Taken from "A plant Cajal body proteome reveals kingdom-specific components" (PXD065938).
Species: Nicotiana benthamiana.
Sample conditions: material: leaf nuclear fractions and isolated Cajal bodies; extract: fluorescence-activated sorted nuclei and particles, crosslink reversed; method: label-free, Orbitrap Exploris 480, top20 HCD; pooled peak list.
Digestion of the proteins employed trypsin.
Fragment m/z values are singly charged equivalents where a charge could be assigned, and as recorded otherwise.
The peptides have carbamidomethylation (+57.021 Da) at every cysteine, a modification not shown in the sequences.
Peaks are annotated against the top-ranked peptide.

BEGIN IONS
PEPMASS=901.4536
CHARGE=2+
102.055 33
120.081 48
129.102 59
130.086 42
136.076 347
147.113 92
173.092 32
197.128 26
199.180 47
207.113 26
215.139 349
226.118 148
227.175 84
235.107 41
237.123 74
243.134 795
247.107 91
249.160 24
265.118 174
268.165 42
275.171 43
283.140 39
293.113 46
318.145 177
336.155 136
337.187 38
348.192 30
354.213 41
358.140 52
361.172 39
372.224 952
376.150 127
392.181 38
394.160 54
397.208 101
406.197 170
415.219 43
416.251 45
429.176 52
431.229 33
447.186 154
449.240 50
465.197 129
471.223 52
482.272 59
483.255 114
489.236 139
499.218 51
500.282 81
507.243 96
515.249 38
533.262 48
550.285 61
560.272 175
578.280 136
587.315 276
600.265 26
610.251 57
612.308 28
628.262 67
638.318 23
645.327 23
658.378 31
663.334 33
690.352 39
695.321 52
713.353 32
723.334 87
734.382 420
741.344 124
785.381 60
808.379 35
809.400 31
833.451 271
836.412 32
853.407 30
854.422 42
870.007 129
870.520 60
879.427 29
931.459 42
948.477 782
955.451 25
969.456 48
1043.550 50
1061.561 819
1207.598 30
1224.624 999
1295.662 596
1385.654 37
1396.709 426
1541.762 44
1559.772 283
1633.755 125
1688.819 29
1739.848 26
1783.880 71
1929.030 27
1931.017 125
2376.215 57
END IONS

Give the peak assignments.
102.055 is E immonium; 120.081 is F immonium; 129.102 is y1-H2O; 130.086 is y1-NH3; 136.076 is Y immonium; 147.113 is y1; 173.092 is internal TA; 207.113 is internal AY-CO; 215.139 is a2; 226.118 is internal QP; 235.107 is internal AY; 237.123 is internal YT-CO; 243.134 is b2; 247.107 is internal YT-H2O; 265.118 is internal YT; 275.171 is y2; 293.113 is internal EY; 318.145 is internal YTA-H2O; 336.155 is internal YTA; 348.192 is internal AYL; 354.213 is y3-H2O; 372.224 is y3; 376.150 is internal EYT-H2O; 392.181 is internal YLD; 394.160 is internal EYT; 406.197 is b3; 449.240 is internal TAYL; 465.197 is internal EYTA; 482.272 is y4-H2O; 483.255 is y4-NH3; 489.236 is b4-H2O; 499.218 is internal YTAY; 500.282 is y4; 507.243 is b4; 550.285 is a5; 560.272 is b5-H2O; 578.280 is b5; 587.315 is y5; 713.353 is a6; 723.334 is b6-H2O; 734.382 is y6; 741.344 is b6; 833.451 is y7; 836.412 is b7-H2O; 854.422 is b7; 931.459 is y8-NH3; 948.477 is y8; 969.456 is b8; 1043.550 is y9-H2O; 1061.561 is y9; 1207.598 is y10-NH3; 1224.624 is y10; 1295.662 is y11; 1396.709 is y12; 1541.762 is y13-H2O; 1559.772 is y13; 1688.819 is y14

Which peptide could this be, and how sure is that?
{"IEYTAYLDVFSQPQK": "99%"}